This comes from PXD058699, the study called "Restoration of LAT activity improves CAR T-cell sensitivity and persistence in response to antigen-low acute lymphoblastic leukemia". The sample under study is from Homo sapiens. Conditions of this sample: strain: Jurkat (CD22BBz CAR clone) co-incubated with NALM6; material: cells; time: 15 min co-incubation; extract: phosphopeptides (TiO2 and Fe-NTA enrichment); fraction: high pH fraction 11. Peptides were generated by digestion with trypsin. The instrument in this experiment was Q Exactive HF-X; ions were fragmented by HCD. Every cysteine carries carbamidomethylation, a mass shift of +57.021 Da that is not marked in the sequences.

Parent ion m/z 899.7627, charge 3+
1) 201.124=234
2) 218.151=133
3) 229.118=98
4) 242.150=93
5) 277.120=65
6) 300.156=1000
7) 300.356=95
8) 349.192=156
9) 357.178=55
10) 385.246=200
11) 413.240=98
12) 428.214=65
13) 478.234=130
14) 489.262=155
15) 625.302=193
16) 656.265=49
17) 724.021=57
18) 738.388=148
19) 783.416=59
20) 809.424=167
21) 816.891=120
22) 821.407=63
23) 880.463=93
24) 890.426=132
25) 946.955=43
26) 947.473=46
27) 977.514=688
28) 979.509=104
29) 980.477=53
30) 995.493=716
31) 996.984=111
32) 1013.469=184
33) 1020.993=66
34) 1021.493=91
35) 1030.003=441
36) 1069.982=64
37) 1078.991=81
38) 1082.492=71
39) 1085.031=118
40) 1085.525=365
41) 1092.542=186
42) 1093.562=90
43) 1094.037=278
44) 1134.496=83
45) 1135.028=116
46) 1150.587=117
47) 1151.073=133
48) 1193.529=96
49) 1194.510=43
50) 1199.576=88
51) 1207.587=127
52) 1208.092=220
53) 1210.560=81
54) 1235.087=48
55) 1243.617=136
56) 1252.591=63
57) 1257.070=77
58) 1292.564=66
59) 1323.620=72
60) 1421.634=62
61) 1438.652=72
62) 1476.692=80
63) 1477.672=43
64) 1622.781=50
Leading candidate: IADLQS[+79.9663]PLFRGPDDDPAALFEMAK
Probability correct: 99%
Lower-ranked matches: none
Elemental formula: C117H182N29O40PS
Calculated mass: 2696.2557 Da
Mass error: +3.9 ppm
Backbone bonds with an ion: 16 of 23
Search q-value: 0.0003
Protein's organism: Homo sapiens
Precursor neutral mass: 2696.266 Da
Stretches of unproven order: I1-A2, P7-L8, R10-D14, A23-K24
Fragment ions:
201.124 → y2-NH3
218.151 → y2
229.118 → internal DL
242.150 → internal LQ
277.120 → internal FE
300.156 → b3
349.192 → y3
357.178 → internal DLQ
385.246 → a4
413.240 → b4
428.214 → internal ADLQ
478.234 → y4
489.262 → y9++
625.302 → y5
738.388 → y6
809.424 → y7
816.891 → y15++
880.463 → y8
890.426 → y16++
977.514 → y9
995.493 → y18++
1030.003 → y19-H3PO4++
1069.982 → y19-H2O++
1078.991 → y19++
1092.542 → y10
1094.037 → y20-H3PO4++
1208.092 → y22-H3PO4++
1243.617 → y23-H3PO4++
1257.070 → y22++
1622.781 → b15-H3PO4